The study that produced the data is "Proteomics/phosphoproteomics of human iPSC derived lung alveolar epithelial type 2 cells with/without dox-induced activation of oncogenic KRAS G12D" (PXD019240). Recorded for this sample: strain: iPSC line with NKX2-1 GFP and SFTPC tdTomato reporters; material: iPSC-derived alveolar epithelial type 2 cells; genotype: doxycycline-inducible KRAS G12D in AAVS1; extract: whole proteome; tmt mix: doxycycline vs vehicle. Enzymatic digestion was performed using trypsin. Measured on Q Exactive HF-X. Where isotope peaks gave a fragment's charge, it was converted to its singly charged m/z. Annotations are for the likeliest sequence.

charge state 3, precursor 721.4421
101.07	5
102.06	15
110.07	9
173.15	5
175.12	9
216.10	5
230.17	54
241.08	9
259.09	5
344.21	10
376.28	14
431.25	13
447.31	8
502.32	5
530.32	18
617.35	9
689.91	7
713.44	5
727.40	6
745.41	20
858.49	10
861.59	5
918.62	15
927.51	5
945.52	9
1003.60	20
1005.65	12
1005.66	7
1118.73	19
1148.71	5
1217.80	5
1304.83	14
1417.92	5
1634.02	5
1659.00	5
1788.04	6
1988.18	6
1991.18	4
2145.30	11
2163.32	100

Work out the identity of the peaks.
immonium Q at 101.07, internal-SQ at 216.10, intact tag at 230.17, b1 at 344.21, y1 at 376.28, b2 at 431.25, y2 at 447.31, a3 at 502.32, b3 at 530.32, b4 at 617.35, b5-18 at 727.40, b5 at 745.41, b6 at 858.49, y4 at 861.59, y5 at 918.62, b7-18 at 927.51, b7 at 945.52, y6 at 1005.65, y7 at 1118.73, y8 at 1217.80, y9 at 1304.83, y10 at 1417.92

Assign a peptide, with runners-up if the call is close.
[+229.1629]-NSVSQISVLSGGK[+229.1629]AK[+229.1629]
Conf.: 99%

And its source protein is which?
Actin-related protein 2/3 complex subunit 1B (ARPC1B, O15143), residues 327 to 341.